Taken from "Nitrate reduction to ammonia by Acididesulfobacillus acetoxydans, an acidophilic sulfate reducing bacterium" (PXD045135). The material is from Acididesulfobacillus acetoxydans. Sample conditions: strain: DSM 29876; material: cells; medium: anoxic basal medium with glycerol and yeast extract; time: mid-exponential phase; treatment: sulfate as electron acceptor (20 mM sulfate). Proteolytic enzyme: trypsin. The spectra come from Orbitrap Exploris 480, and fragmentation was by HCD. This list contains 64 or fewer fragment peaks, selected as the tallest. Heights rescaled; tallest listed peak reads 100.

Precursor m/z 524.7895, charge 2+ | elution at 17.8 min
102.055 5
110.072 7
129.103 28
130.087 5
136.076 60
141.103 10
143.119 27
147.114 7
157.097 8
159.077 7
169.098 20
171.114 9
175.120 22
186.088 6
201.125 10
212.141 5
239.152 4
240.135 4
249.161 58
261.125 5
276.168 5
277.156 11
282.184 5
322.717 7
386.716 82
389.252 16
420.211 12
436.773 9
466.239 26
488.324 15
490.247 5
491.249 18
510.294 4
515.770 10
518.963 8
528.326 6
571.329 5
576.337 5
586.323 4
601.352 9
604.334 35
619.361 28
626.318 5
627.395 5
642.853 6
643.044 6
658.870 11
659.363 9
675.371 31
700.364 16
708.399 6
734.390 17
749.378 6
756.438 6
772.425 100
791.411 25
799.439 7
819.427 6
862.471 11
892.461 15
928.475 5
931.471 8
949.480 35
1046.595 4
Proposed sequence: YLPALASGEK
Estimated confidence: confident, 99%
PTMs: none | Calculated monoisotopic mass: 1047.5601 Da | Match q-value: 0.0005 | Protein: Acyl-CoA dehydrogenase member 9, mitochondrial (DEACI_1578, A0A8S0VX65) | Location: 135-144 | Organism: Acididesulfobacillus acetoxydans | Precursor neutral mass: 1047.564 Da | Order not shown by the fragments: Y1-L2, S7-E9
Interpreted peaks:
| m/z | ion |
|---|---|
| 772.425 | y8 |
| 386.716 | y8^2 |
| 136.076 | immonium Y |
| 249.161 | a2 |
| 604.334 | y6 |
| 675.371 | y7 |
| 129.103 | y1-H2O |
| 169.098 | int(PA) |
| 491.249 | y5 |
| 420.211 | y4 |
| 277.156 | b2 |
| 141.103 | int(PA-CO) |
| 147.114 | y1 |
| 159.077 | int(AS) |
| 282.184 | int(LPA) |
| 102.055 | immonium E |
| 130.087 | y1-NH3 |
| 586.323 | y6-H2O |